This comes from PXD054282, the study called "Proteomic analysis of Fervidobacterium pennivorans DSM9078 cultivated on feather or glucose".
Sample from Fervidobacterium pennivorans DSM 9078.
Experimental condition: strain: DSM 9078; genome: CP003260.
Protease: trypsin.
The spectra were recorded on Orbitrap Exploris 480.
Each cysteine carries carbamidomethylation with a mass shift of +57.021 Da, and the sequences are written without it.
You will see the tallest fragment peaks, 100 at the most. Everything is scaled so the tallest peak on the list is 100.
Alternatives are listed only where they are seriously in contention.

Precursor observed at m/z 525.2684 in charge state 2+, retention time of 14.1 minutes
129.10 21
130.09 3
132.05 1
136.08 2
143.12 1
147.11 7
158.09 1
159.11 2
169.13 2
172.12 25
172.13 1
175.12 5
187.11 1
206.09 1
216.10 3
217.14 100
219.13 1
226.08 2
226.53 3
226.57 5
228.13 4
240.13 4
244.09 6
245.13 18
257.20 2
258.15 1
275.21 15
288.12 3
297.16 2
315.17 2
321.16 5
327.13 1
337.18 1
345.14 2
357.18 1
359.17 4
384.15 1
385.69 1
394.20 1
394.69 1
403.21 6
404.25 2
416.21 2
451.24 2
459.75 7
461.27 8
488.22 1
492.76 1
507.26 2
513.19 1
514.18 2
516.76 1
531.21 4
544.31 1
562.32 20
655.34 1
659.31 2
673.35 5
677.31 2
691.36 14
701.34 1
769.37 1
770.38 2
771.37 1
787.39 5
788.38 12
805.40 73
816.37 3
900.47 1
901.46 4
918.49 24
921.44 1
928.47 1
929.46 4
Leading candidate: MLNETGEKK (0.99)
PTMs: none
Chemical formula: C43H76N12O16S
Intensity explained: 82%
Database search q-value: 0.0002
Source protein: Small ribosomal subunit protein uS19 (rpsS, H9UD93)
Protein positions: 21-29
Peaks accounted for: 129.10 is y1-H2O, 130.09 is y1-NH3, 147.11 is y1, 216.10 is int. NE-CO, 217.14 is a2, 226.08 is int. NE-H2O, 228.13 is int. LN, 240.13 is int. EK-H2O, 244.09 is int. NE, 245.13 is b2, 257.20 is y2-H2O, 258.15 is int. EK, 275.21 is y2, 288.12 is int. ETG, 297.16 is int. GEK-H2O, 315.17 is int. GEK, 327.13 is int. NET-H2O, 337.18 is y6-H2O^2, 345.14 is int. NET, 357.18 is int. LNE, 359.17 is b3, 394.20 is y7-H2O^2, 394.69 is y7-NH3^2, 403.21 is y7^2, 404.25 is y3, 416.21 is int. TGEK, 451.24 is y8-NH3^2, 459.75 is y8^2, 461.27 is y4, 488.22 is b4, 516.76 is parent-NH3^2, 544.31 is y5-H2O, 562.32 is y5, 673.35 is y6-H2O, 691.36 is y6, 787.39 is y7-H2O, 788.38 is y7-NH3, 805.40 is y7, 900.47 is y8-H2O, 901.46 is y8-NH3, 918.49 is y8